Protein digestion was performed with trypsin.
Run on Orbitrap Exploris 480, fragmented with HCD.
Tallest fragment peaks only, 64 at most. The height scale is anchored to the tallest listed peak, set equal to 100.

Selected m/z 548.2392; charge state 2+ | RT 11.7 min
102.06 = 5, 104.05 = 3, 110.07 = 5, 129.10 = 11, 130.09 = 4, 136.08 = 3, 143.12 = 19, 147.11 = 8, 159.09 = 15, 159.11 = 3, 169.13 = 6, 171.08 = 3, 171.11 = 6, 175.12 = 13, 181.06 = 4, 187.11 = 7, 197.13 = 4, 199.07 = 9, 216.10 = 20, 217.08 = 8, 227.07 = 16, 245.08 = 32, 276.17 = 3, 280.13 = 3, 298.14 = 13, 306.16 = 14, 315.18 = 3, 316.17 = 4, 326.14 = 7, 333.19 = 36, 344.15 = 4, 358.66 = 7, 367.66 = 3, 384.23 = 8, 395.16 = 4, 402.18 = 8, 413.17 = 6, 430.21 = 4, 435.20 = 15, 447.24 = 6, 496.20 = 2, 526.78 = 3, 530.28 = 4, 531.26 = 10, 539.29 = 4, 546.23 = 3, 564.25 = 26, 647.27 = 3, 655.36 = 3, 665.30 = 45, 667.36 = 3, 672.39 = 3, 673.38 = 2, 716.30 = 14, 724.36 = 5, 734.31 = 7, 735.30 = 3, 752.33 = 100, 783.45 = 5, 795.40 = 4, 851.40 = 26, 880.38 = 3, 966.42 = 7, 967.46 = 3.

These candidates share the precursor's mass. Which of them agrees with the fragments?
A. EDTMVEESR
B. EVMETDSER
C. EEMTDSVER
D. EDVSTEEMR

Answer D: EDVSTEEMR. b and y ion matches: 4 for A, 2 for B, 2 for C and 10 for D.

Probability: 99%
Identified fragments: 752.33 = y6, 665.30 = y5, 245.08 = b2, 564.25 = y4, 851.40 = y7, 227.07 = b2-H2O, 435.20 = y3, 306.16 = y2, 175.12 = y1, 217.08 = a2, 734.31 = y6-H2O, 187.11 = internal-VS, 966.42 = y8, 326.14 = b3-H2O, 413.17 = b4-H2O, 102.06 = a1, 344.15 = b3, 159.11 = internal-VS-CO, 546.23 = y4-H2O, 735.30 = y6-NH3, 367.66 = y6-H2O++, 104.05 = imm M